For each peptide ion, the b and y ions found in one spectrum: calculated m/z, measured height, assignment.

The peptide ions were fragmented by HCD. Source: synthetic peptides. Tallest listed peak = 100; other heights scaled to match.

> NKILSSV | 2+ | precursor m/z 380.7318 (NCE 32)
mz 118.086 intensity 100.0 y1
mz 205.118 intensity 62.0 y2
mz 243.145 intensity 39.0 b2
mz 292.150 intensity 8.0 y3
mz 356.229 intensity 44.0 b3
mz 469.313 intensity 20.0 b4
mz 556.345 intensity 10.0 b5
mz 643.377 intensity 9.0 b6
mz 646.413 intensity 6.0 y6

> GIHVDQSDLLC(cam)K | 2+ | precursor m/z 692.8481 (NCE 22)
mz 147.113 intensity 4.0 y1
mz 307.143 intensity 15.0 y2
mz 308.172 intensity 32.0 b3
mz 407.240 intensity 21.0 b4
mz 420.228 intensity 5.0 y3
mz 522.267 intensity 7.0 b5
mz 533.312 intensity 9.0 y4
mz 607.795 intensity 100.0 y10++
mz 648.339 intensity 1.0 y5
mz 650.326 intensity 5.0 b6
mz 664.337 intensity 3.0 y11++
mz 735.371 intensity 6.0 y6
mz 737.358 intensity 2.0 b7
mz 852.385 intensity 10.0 b8
mz 863.429 intensity 9.0 y7
mz 965.469 intensity 8.0 b9
mz 978.456 intensity 35.0 y8
mz 1077.525 intensity 28.0 y9
mz 1078.553 intensity 19.0 b10
mz 1214.583 intensity 3.0 y10
mz 1238.583 intensity 6.0 b11

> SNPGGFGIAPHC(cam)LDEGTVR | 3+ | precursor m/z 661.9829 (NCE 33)
mz 175.119 intensity 20.8 y1
mz 202.082 intensity 33.4 b2
mz 274.187 intensity 1.4 y2
mz 299.135 intensity 1.8 b3
mz 375.235 intensity 1.4 y3
mz 413.178 intensity 1.1 b5
mz 432.257 intensity 15.0 y4
mz 475.224 intensity 1.3 y8++
mz 543.753 intensity 41.2 y9++
mz 561.299 intensity 32.0 y5
mz 592.280 intensity 71.0 y10++
mz 627.798 intensity 28.4 y11++
mz 676.326 intensity 19.4 y6
mz 684.340 intensity 7.0 y12++
mz 712.851 intensity 23.5 y13++
mz 730.352 intensity 5.2 b8
mz 786.385 intensity 12.1 y14++
mz 789.410 intensity 23.2 y7
mz 805.357 intensity 1.1 b16++
mz 814.896 intensity 25.2 y15++
mz 843.407 intensity 50.7 y16++
mz 891.933 intensity 31.3 y17++
mz 949.441 intensity 53.4 y8
mz 1086.500 intensity 18.0 y9
mz 1183.552 intensity 100.0 y10
mz 1254.590 intensity 31.8 y11
mz 1367.674 intensity 2.1 y12
mz 1424.695 intensity 5.6 y13

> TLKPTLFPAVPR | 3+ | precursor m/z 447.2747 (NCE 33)
mz 175.119 intensity 7.4 y1
mz 215.139 intensity 2.9 b2
mz 270.169 intensity 38.6 y5++
mz 271.171 intensity 0.9 b5++
mz 272.172 intensity 15.5 y2
mz 343.234 intensity 1.3 b3
mz 343.703 intensity 0.7 y6++
mz 371.240 intensity 13.9 y3
mz 440.287 intensity 11.1 b4
mz 442.277 intensity 42.6 y4
mz 539.330 intensity 100.0 y5
mz 541.334 intensity 8.4 b5
mz 654.419 intensity 21.2 b6
mz 686.398 intensity 3.1 y6
mz 801.487 intensity 4.4 b7
mz 900.530 intensity 0.8 y8
mz 997.583 intensity 1.1 y9

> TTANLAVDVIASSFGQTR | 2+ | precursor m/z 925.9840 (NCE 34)
mz 175.119 intensity 23.7 y1
mz 203.103 intensity 14.6 b2
mz 274.140 intensity 3.0 b3
mz 388.183 intensity 20.3 b4
mz 461.247 intensity 14.1 y4
mz 501.267 intensity 17.6 b5
mz 572.304 intensity 9.3 b6
mz 608.315 intensity 9.2 y5
mz 671.372 intensity 4.4 b7
mz 695.347 intensity 11.0 y6
mz 782.379 intensity 36.5 y7
mz 786.399 intensity 4.8 b8
mz 853.416 intensity 68.2 y8
mz 885.468 intensity 4.7 b9
mz 966.500 intensity 64.9 y9
mz 1065.569 intensity 47.0 y10
mz 1180.596 intensity 100.0 y11
mz 1279.664 intensity 76.6 y12
mz 1350.701 intensity 80.1 y13
mz 1463.785 intensity 11.8 y14
mz 1577.828 intensity 7.3 y15

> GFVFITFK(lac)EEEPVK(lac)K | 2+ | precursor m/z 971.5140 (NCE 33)
mz 147.113 intensity 17.4 y1
mz 205.097 intensity 42.5 b2
mz 304.166 intensity 88.4 b3
mz 347.229 intensity 46.7 y2
mz 446.297 intensity 4.5 y3
mz 451.234 intensity 16.4 b4
mz 543.350 intensity 100.0 y4
mz 564.318 intensity 3.9 b5
mz 571.300 intensity 4.5 b9++
mz 665.366 intensity 3.2 b6
mz 672.393 intensity 13.3 y5
mz 801.435 intensity 15.8 y6
mz 930.478 intensity 30.2 y7
mz 1130.594 intensity 33.3 y8
mz 1277.662 intensity 31.2 y9
mz 1378.710 intensity 55.0 y10
mz 1491.794 intensity 15.4 y11
mz 1638.863 intensity 9.4 y12

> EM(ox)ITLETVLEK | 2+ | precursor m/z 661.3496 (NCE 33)
mz 147.113 intensity 15.4 y1
mz 276.155 intensity 18.7 y2
mz 277.085 intensity 60.4 b2
mz 389.239 intensity 37.4 y3
mz 390.169 intensity 11.0 b3
mz 488.308 intensity 14.3 y4
mz 491.217 intensity 3.3 b4
mz 523.311 intensity 1.1 y9++
mz 589.356 intensity 33.0 y5
mz 596.828 intensity 1.1 y10++
mz 604.301 intensity 1.1 b5
mz 718.398 intensity 59.3 y6
mz 831.482 intensity 61.5 y7
mz 932.530 intensity 100.0 y8
mz 1045.614 intensity 53.9 y9

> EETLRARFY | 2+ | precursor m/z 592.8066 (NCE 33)
mz 182.081 intensity 63.6 y1
mz 259.092 intensity 36.4 b2
mz 329.150 intensity 27.3 y2
mz 360.140 intensity 9.1 b3
mz 428.735 intensity 72.7 b7++
mz 463.764 intensity 100.0 y7++
mz 485.251 intensity 18.2 y3
mz 502.270 intensity 54.5 b8++
mz 528.285 intensity 81.8 y8++
mz 556.288 intensity 54.5 y4
mz 629.325 intensity 9.1 b5

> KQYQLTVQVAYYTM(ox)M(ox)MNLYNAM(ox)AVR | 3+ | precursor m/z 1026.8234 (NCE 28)
mz 175.119 intensity 66.7 y1
mz 274.187 intensity 16.7 y2
mz 345.224 intensity 33.3 y3
mz 544.809 intensity 33.3 b9++
mz 563.297 intensity 33.3 y5
mz 580.327 intensity 16.7 b10++
mz 661.367 intensity 33.3 b5
mz 677.340 intensity 66.7 y6
mz 762.414 intensity 16.7 b6
mz 840.403 intensity 100.0 y7
mz 861.483 intensity 33.3 b7
mz 953.487 intensity 33.3 y8
mz 989.541 intensity 50.0 b8
mz 1067.530 intensity 50.0 y9
mz 1088.610 intensity 50.0 b9
mz 1159.647 intensity 66.7 b10
mz 1198.571 intensity 33.3 y10
mz 1322.710 intensity 33.3 b11
mz 1345.606 intensity 16.7 y11
mz 1485.774 intensity 33.3 b12
mz 1492.641 intensity 16.7 y12

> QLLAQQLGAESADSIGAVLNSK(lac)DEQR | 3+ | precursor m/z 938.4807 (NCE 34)
mz 175.119 intensity 100.0 y1
mz 242.150 intensity 29.0 b2
mz 303.178 intensity 36.6 y2
mz 355.234 intensity 23.0 b3
mz 426.271 intensity 42.8 b4
mz 682.388 intensity 17.0 b6
mz 795.472 intensity 17.5 b7
mz 1066.527 intensity 12.7 y20++

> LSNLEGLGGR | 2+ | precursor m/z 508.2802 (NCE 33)
mz 175.119 intensity 17.2 y1
mz 201.123 intensity 27.6 b2
mz 232.140 intensity 4.7 y2
mz 289.162 intensity 21.3 y3
mz 315.166 intensity 27.3 b3
mz 351.201 intensity 2.0 y7++
mz 402.246 intensity 7.2 y4
mz 428.250 intensity 6.0 b4
mz 459.267 intensity 92.5 y5
mz 557.293 intensity 1.2 b5
mz 588.310 intensity 100.0 y6
mz 614.314 intensity 1.3 b6
mz 701.394 intensity 43.2 y7
mz 815.437 intensity 52.3 y8
mz 902.469 intensity 53.7 y9

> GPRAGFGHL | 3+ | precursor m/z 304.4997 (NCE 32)
mz 132.102 intensity 16.0 y1
mz 155.081 intensity 10.0 b2
mz 156.095 intensity 24.0 b3++
mz 191.614 intensity 4.0 b4++
mz 237.129 intensity 11.0 y4++
mz 269.161 intensity 51.0 y2
mz 311.183 intensity 40.0 b3
mz 326.182 intensity 50.0 y3
mz 379.209 intensity 17.0 y7++
mz 382.220 intensity 31.0 b4
mz 427.735 intensity 5.0 y8++
mz 439.241 intensity 26.0 b5
mz 473.251 intensity 11.0 y4
mz 530.272 intensity 10.0 y5
mz 586.310 intensity 100.0 b6
mz 601.309 intensity 4.0 y6
mz 643.331 intensity 12.0 b7